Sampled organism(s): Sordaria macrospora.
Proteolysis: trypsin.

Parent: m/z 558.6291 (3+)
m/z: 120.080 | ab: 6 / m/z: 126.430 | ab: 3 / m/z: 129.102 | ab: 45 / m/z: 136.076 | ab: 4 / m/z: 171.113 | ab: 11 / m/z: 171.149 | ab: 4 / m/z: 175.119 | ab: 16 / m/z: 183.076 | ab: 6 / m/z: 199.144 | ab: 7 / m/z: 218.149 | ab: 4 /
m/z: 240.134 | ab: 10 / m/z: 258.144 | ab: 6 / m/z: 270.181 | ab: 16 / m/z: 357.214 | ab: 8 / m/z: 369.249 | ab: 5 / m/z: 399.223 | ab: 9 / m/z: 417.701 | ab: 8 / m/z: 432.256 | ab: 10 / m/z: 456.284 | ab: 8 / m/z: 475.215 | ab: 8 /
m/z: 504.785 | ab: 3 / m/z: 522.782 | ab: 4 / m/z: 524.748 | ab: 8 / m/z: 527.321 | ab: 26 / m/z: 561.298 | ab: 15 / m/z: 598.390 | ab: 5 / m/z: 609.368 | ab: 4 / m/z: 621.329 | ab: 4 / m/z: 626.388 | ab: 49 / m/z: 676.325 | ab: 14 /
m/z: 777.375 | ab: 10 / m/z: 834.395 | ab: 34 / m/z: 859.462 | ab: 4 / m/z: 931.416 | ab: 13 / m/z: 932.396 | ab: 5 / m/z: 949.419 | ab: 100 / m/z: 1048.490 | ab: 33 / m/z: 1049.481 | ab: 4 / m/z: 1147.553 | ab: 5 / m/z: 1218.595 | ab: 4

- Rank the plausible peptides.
  KEVVAVVN(+0.98)GTDEKER - very strong, 99%

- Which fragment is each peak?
  949.419,y8
626.388,b6
834.395,y7
1048.490,y9
527.321,b5
270.181,int(VVA)
175.119,y1
561.298,y4
676.325,y5
931.416,y8-H2O
171.113,int(VA)
240.134,b2-H2O
777.375,y6
432.256,y3
399.223,int(EVVA)
417.701,y7^2
456.284,b4
475.215,y8^2
357.214,b3
524.748,y9^2
199.144,int(VV)
258.144,b2
932.396,y8-NH3
598.390,a6
369.249,int(VVAV)
1147.553,y10
1218.595,y11
171.149,int(VV-CO)